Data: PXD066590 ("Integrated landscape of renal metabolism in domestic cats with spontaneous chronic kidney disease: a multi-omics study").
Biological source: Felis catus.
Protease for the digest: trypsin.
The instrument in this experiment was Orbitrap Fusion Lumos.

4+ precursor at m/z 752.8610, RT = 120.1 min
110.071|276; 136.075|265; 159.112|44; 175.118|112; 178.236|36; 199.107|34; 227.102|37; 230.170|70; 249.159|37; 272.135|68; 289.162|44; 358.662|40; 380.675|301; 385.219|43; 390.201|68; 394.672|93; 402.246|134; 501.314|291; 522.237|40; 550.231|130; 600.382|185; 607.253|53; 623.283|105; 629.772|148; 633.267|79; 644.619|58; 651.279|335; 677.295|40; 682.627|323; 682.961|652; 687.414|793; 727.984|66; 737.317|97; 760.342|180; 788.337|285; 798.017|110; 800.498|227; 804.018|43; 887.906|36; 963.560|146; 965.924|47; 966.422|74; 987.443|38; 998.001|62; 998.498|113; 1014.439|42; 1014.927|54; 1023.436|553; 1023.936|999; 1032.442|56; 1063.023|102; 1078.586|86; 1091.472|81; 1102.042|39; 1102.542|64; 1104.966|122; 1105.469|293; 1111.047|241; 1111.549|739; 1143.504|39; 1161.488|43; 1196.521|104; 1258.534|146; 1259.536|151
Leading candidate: [+229.1629]-C[+57.0215]C[+57.0215]THPEAERLSC[+57.0215]AEDYLSVVLNR
Match confidence: 99%
Alternative assignments: none
Modified residues: a TMT 6/10/11-plex tag on the N-terminus, carbamidomethylation on C1, carbamidomethylation on C2 and carbamidomethylation on C12
Share of listed intensity explained: 75%
Backbone bonds with an ion: 14 of 22
Protein: Albumin (ALB, P49064)
Order not shown by the fragments: P5-E6, A7-E14
Peak annotations:
- y1, 175.118
- y2, 289.162
- y3, 402.246
- y4, 501.314
- y5, 600.382
- y6, 687.414
- y7, 800.498
- y8, 963.560
- y9, 1078.586
- y17^2, 998.001
- y19^2, 1111.047
- b1, 390.201
- b2, 550.231
- b3, 651.279
- b4, 788.337
- b4^2, 394.672
- b6, 1014.439
- b14^2, 965.924
- b15^2, 1023.436
- b15^3, 682.627
- b16^2, 1104.966
- y2-17, 272.135
- y3-17, 385.219
- y19-18^2, 1102.042
- y19-17^2, 1102.542
- b3-18, 633.267
- b9-17^2, 677.295
- b15-17^2, 1014.927
- a2, 522.237
- a3, 623.283
- a4, 760.342
- int PE-28, 199.107
- int PE, 227.102
- imm. H, 110.071
- imm. Y, 136.075
- whole tag, 230.170
- b15^3+i, 682.961
- b14^2+i, 966.422
- y17^2+i, 998.498
- b15^2+i, 1023.936
- b16^2+i, 1105.469